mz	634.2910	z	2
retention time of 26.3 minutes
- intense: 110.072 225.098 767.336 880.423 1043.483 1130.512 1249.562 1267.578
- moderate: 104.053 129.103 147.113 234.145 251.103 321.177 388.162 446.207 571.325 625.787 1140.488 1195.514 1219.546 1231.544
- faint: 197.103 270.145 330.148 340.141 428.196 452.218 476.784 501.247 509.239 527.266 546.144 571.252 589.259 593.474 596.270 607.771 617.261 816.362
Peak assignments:
147.113  y1
234.145  y2
321.177  y3
452.218  y4
509.239  y5
596.270  y6
767.336  y8
880.423  y9
1043.483  y10
1130.512  y11
225.098  b2
388.162  b3
501.247  b4
816.362  b8
129.103  y1-H2O
197.103  a2
1267.578  precursor
251.103  int. SY
104.053  immonium M
110.072  immonium H
Peptide call: HSYIGNSGMSSK (0.99)
Molecular formula: C52H82N16O19S
Calculated mass: 1266.5663 Da
Mass error: +0.9 ppm
Intensity explained: 70%
Cleavages seen: 10 of 11
Source protein: Membrane-spanning 4-domains subfamily A member 6A (MS4A6A, Q9H2W1)
Measured neutral mass: 1266.567 Da

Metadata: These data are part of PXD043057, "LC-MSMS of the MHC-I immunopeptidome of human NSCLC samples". Derived from Homo sapiens. Keep in mind that nobody digested this sample with a protease before measuring it. Acquisition was done on orbitrap.